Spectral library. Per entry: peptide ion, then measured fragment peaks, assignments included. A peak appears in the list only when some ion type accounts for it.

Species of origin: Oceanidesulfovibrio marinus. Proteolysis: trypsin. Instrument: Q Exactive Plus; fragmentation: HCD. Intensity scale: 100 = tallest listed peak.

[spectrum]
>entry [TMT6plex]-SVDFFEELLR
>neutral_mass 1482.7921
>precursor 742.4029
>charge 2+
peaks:
(1083.5178,29) [b7]
(953.5073,35) [y7]
(531.2964,62) [b3]
(401.2860,20) [y3]
(317.2012,22) [b1]
(230.1694,100) [whole tag]
(175.1183,86) [y1]
(120.0806,61) [immonium F]
(102.0550,23) [immonium E]
Conf.: confident

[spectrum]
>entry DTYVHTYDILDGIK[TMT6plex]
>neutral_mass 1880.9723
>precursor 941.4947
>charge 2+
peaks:
(1403.7712,21) [y10]
(1266.7136,39) [y9]
(1165.6653,35) [y8]
(1002.6026,25) [y7]
(995.4081,13) [b8]
(932.4871,19) [prec-H2O^2]
(887.5757,23) [y6]
(774.4917,35) [y5]
(717.3192,22) [b6]
(702.3895,37) [y10^2]
(699.3074,9) [b6-H2O]
(693.3846,31) [y10-H2O^2]
(661.4073,31) [y4]
(616.2714,32) [b5]
(588.2770,13) [a5]
(546.3804,100) [y3]
(517.2036,10) [int HTYD]
(489.3588,8) [y2]
(479.2125,11) [b4]
(380.1443,38) [b3]
(376.2749,64) [y1]
(362.1339,57) [b3-H2O]
(239.1136,25) [int HT]
(237.1344,10) [int VH]
(230.1699,23) [whole tag]
(217.0817,12) [b2]
(136.0755,47) [immonium Y]
(110.0715,58) [immonium H]
Conf.: confident